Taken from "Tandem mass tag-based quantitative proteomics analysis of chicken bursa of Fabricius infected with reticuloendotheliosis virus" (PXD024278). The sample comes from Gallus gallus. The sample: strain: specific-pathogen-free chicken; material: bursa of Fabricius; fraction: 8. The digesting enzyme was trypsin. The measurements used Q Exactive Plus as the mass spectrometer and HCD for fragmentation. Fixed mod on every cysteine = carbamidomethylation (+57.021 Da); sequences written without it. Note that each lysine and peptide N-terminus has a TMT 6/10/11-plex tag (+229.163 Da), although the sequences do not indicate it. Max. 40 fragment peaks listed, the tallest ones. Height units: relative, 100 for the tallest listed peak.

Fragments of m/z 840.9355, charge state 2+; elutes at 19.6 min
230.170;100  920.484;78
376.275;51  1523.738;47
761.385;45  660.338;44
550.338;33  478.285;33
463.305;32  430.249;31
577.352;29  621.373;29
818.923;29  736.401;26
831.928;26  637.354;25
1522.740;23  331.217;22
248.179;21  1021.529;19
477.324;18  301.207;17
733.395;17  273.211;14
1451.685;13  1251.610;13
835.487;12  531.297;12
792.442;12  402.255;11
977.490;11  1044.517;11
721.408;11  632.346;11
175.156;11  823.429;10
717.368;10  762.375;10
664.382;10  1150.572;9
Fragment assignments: 230.170 [tag ion] | 273.211 [a1] | 301.207 [b1] | 376.275 [y1] | 402.255 [a2] | 430.249 [b2] | 477.324 [y2] | 531.297 [b3] | 632.346 [a4] | 637.354 [y3] | 660.338 [b4] | 733.395 [a5] | 761.385 [b5] | 823.429 [y4] | 831.928 [precursor-H2O^2+] | 920.484 [y5] | 1021.529 [y6] | 1044.517 [b7] | 1150.572 [y7] | 1251.610 [y8]
Best candidate: AETETPWCTK, 0.99
Modifications: only the fixed ones
Formula: C68[13C]8H119N15[15N]2O23S
Precursor error: -1.8 ppm
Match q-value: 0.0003
Measured neutral mass: 1679.856 Da
Residues the ladder does not order: none